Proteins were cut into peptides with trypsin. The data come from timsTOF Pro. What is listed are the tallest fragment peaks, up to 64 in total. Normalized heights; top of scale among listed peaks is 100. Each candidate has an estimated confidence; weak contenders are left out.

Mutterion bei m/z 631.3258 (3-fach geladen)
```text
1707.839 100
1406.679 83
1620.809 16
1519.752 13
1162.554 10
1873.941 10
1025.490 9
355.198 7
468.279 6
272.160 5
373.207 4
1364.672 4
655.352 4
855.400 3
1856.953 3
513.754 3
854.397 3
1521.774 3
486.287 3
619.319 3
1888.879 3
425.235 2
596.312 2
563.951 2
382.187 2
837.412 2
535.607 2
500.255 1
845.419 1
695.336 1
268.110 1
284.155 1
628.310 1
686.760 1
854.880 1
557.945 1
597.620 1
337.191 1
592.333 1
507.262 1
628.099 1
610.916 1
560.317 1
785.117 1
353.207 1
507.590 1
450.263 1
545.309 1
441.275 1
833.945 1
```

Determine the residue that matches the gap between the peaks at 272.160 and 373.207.
A gap of 101.047 fits threonine (T), residue mass 101.048.

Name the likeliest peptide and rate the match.
AISTIPFHPLDAENNPR
Confidence in the match: high, 99%

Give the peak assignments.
{"272.160": "b3", "355.198": "b4-18", "373.207": "b4", "382.187": "internal-PFH", "425.235": "b8-18^2", "468.279": "b5-18", "486.287": "b5", "500.255": "y4", "695.336": "y12-17^2", "845.419": "y15-18^2", "1025.490": "y9", "1162.554": "y10", "1406.679": "y12", "1519.752": "y13", "1620.809": "b15", "1707.839": "y15"}

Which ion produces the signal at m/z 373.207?
At m/z 373.207: b4, corresponding to the first 4 residues (AIST), charge 1+.